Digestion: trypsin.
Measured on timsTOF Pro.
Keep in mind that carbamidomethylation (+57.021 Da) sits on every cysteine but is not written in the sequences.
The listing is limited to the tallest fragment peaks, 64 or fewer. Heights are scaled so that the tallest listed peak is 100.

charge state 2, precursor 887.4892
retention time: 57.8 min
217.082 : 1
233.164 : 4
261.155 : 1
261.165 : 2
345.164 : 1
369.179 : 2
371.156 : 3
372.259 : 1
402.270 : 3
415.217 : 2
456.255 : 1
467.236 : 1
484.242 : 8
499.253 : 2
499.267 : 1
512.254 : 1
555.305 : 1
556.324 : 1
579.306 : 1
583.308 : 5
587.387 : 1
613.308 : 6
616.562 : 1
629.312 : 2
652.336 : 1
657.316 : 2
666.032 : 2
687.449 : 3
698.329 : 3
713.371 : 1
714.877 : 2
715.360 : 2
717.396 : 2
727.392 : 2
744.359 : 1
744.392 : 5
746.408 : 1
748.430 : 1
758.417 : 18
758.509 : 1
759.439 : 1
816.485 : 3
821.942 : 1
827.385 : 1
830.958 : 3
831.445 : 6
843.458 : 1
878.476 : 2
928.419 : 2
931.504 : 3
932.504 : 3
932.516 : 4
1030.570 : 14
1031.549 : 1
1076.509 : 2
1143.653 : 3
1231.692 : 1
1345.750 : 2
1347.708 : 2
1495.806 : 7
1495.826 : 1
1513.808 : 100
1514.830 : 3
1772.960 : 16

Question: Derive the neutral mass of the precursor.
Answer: 1772.964 Da, where the mass equals 2 times (m/z − 1.00728).

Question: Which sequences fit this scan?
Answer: IFPADSLVDETLAIAAK
Match confidence: secure
Competing matches: none in contention

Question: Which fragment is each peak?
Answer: 402.27 -> y4+; 687.45 -> y7+; 816.49 -> y8+; 931.50 -> y9+; 1030.57 -> y10+; 1143.65 -> y11+; 1513.81 -> y15+; 830.96 -> y16++; 261.17 -> b2+; 744.39 -> b7+; 843.46 -> b8+; 1495.81 -> y15-H2O+; 821.94 -> y16-H2O++; 613.31 -> b6-H2O+; 233.16 -> a2+; 878.48 -> precursor-H2O++; 371.16 -> int(PADS); 415.22 -> int(DSLV); 484.24 -> int(PADSL); 583.31 -> int(PADSLV); 932.50 -> y9+ iso1

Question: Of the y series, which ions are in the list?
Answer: y4, y7, y8, y9, y10, y11, y15 and y16.

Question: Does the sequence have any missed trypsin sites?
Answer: There are none.

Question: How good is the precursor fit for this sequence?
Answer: +4.4 ppm, based on a calculated m/z of 887.4853.